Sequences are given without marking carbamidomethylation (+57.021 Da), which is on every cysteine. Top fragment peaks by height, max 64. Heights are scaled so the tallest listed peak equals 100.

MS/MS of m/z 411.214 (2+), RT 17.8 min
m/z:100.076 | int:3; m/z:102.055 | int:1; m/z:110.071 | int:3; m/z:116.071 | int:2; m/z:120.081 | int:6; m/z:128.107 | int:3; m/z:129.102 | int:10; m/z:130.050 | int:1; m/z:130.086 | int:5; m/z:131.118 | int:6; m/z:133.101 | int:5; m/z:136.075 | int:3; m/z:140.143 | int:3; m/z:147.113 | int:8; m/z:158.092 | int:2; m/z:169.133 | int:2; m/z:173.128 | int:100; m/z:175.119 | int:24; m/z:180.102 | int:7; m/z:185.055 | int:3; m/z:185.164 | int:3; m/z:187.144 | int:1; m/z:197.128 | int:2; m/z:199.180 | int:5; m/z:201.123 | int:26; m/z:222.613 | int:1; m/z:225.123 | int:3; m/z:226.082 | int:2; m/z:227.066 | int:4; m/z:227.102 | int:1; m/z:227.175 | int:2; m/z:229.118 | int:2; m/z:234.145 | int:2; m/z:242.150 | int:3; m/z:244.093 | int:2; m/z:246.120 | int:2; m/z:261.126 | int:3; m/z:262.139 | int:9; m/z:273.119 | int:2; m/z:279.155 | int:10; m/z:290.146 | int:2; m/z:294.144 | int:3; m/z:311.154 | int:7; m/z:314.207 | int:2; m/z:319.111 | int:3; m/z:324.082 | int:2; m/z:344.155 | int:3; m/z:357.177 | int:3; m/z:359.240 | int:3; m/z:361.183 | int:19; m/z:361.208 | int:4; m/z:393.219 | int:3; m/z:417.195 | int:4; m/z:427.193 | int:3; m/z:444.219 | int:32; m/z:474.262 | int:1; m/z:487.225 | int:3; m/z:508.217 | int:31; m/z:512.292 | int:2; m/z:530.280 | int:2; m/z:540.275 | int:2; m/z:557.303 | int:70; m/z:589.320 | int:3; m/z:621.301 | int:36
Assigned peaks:
175.119	y1 +R
290.146	y2 +D
361.183	y3 +A
508.217	y4 +M[Oxidation]
621.301	y5 +L
311.154	y5++
201.123	b2 +SL
314.207	b3 +L
158.092	y1-NH3
273.119	y2-NH3
344.155	y3-NH3
444.219	y4-CH4SO
557.303	y5-CH4SO
279.155	y5-CH4SO++
173.128	a2
199.180	int LL-CO
227.175	int LL
261.126	int LM[Oxidation]
Rank 1: SLLM[Oxidation]ADR
Confidence in the match: 0.95
Formula: C33H60N10O12S
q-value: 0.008
From protein: Osteopetrosis-associated transmembrane protein 1 (OSTM1, Q86WC4)
Protein positions: 145-151
Taxon: Homo sapiens
Neutral mass: 820.413 Da
Order not fixed by the main ion series: S1-L2

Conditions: Source organism: Homo sapiens. Recorded for this sample: material: right atrium biopsy; clinical group: mitral valve regurgitation; fraction: 4. Enzymatic digestion was performed using trypsin. Instrument: Q Exactive; fragmentation: HCD.